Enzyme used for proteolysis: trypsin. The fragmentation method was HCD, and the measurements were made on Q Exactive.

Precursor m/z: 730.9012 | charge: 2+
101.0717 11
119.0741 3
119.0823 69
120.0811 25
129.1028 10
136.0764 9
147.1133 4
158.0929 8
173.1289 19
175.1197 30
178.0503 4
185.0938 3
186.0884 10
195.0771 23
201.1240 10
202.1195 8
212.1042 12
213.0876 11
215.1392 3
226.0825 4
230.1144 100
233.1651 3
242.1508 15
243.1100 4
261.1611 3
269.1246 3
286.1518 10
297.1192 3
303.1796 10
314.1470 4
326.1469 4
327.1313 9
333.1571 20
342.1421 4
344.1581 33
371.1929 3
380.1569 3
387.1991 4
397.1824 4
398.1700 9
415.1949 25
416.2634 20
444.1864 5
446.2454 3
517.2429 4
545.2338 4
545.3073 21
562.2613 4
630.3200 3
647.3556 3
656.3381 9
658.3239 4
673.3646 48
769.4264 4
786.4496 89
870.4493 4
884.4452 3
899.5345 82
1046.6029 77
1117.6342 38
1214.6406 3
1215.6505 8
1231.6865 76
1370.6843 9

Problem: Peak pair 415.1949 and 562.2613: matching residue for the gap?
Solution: The difference is 147.0664, which corresponds to phenylalanine (F), residue mass 147.0684.

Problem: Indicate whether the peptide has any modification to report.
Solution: None.

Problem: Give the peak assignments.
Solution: 175.12 -> y1, 303.18 -> y2, 416.26 -> y3, 545.31 -> y4, 673.36 -> y5, 786.45 -> y6, 899.53 -> y7, 1046.60 -> y8, 1117.63 -> y9, 1231.69 -> y10, 230.11 -> b2, 344.16 -> b3, 415.19 -> b4, 562.26 -> b5, 158.09 -> y1-NH3, 286.15 -> y2-NH3, 656.34 -> y5-NH3, 769.43 -> y6-NH3, 212.10 -> b2-H2O, 213.09 -> b2-NH3, 326.15 -> b3-H2O, 327.13 -> b3-NH3, 397.18 -> b4-H2O, 398.17 -> b4-NH3, 545.23 -> b5-NH3, 658.32 -> b6-NH3, 202.12 -> a2, 387.20 -> a4, 186.09 -> internal-NA, 233.17 -> internal-FL-CO, 242.15 -> internal-LQ, 243.11 -> internal-QN, 261.16 -> internal-FL, 314.15 -> internal-QNA, 333.16 -> internal-NAF, 371.19 -> internal-LQE, 101.07 -> immonium Q, 120.08 -> immonium F

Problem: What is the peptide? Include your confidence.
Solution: TQNAFLLQEIQR
Certainty: confident

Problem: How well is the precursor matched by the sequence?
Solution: Expected m/z 730.8964; deviation +6.5 ppm.

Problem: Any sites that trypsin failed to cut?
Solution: None present.

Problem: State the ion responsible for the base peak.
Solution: m/z 230.1144 is b2: the first 2 residues (TQ), charge 1+.